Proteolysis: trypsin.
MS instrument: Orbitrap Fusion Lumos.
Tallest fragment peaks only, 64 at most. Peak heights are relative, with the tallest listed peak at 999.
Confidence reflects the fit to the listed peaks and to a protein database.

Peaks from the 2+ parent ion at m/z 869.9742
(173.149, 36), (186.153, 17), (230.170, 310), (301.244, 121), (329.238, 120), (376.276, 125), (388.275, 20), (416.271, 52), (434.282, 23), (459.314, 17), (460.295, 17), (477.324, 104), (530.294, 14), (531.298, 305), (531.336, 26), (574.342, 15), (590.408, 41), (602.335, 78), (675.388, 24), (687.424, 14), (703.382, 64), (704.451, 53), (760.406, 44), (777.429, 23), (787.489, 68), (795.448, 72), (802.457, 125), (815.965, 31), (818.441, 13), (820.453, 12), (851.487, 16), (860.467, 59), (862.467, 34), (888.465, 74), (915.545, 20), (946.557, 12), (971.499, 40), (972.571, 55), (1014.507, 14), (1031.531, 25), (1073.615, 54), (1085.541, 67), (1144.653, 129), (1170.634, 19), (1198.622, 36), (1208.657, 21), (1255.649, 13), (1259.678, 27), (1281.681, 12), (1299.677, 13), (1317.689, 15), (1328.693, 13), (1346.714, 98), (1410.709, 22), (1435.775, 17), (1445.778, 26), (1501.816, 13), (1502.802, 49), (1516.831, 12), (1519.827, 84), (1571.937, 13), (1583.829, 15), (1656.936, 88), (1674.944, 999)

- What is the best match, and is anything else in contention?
  [+229.1629]-VSDATGQM[+15.9949]NLTK[+229.1629] - confident, 99%

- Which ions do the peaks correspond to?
  230.170 cleaved tag
531.298 b3
1144.653 y9-CH4SO
376.276 y1
301.244 a1
329.238 b1
477.324 y2
1346.714 y11-CH4SO
602.335 b4
888.465 b7
787.489 y5-CH4SO
1085.541 b9-CH4SO
703.382 b5
860.467 a7
972.571 y7-CH4SO
1073.615 y8-CH4SO
704.451 y4
416.271 b2
760.406 b6
590.408 y3
971.499 b8-CH4SO
1198.622 b10-CH4SO
1259.678 y10-CH4SO
675.388 a5
1410.709 y11
1208.657 y9
915.545 y6-CH4SO
388.275 a2
459.314 y2-H2O
460.295 y2-NH3
851.487 y5
574.342 a4
687.424 y4-NH3
1299.677 b11-CH4SO

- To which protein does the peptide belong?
  Macrophage-capping protein (CAPG, A0A8P0TSP9), residues 338 to 349 (other genes whose proteins hold it: 3).